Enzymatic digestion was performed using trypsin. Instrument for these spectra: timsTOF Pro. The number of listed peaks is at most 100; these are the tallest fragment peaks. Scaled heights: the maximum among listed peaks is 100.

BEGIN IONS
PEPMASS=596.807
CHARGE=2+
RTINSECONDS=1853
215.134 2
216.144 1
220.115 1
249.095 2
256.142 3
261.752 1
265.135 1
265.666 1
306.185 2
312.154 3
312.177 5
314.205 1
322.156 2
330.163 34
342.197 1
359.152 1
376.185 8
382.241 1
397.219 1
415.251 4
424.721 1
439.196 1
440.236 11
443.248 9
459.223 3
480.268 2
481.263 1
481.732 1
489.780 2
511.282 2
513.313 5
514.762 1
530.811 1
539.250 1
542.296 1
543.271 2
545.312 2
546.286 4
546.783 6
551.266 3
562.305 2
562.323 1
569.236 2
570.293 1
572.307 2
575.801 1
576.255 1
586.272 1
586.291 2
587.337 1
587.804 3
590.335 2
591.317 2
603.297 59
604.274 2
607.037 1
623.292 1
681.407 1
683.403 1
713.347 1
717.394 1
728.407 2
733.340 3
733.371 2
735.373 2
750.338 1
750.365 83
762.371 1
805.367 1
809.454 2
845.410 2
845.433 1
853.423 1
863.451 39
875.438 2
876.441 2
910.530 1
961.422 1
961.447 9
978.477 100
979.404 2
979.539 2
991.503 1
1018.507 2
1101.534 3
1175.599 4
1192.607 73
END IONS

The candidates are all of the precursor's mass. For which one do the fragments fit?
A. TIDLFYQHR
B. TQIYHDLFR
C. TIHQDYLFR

Choice A (TIDLFYQHR).

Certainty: confident
Fragment matches: y7 = 978.477; y5 = 750.365; parent = 1192.607; y4 = 603.297; y6 = 863.451; b3 = 330.163; y3 = 440.236; y7-NH3 = 961.447; b4 = 443.248; DLF internal = 376.185; y2 = 312.177; y8²⁺ = 546.286; a4 = 415.251; b3-H2O = 312.154; parent-H2O²⁺ = 587.804; y5-NH3 = 733.340; b6-H2O = 735.373; b5-H2O = 572.307; FYQH internal = 576.255; y4-NH3 = 586.272; FYQ internal = 439.196; DLFY internal = 539.250